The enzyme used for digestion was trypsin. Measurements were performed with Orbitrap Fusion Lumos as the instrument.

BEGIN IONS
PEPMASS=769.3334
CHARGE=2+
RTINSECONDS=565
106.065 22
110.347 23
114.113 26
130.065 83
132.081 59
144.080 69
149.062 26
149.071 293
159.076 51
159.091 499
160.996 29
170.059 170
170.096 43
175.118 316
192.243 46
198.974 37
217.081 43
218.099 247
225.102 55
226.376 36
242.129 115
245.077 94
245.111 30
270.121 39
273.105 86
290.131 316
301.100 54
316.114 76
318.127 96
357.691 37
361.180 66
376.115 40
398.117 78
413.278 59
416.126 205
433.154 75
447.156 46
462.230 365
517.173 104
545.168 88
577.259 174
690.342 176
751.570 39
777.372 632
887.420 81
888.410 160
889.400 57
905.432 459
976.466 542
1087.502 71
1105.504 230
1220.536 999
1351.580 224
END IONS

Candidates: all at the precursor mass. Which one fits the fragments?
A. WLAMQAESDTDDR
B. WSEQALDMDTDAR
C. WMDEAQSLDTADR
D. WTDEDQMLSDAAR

C, i.e. WMDEAQSLDTADR.

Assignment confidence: 99%
Assigned peaks: [(159.09, "W immonium"), (175.12, "y1"), (217.08, "int(DT)"), (245.08, "int(DE)"), (290.13, "a2"), (316.11, "int(DEA)"), (318.13, "b2"), (361.18, "y3"), (376.12, "int(MDE)"), (433.15, "b3"), (447.16, "int(MDEA)"), (462.23, "y4"), (577.26, "y5"), (690.34, "y6"), (777.37, "y7"), (887.42, "y8-H2O"), (888.41, "y8-NH3"), (905.43, "y8"), (976.47, "y9"), (1087.50, "y10-H2O"), (1105.50, "y10"), (1220.54, "y11"), (1351.58, "y12")]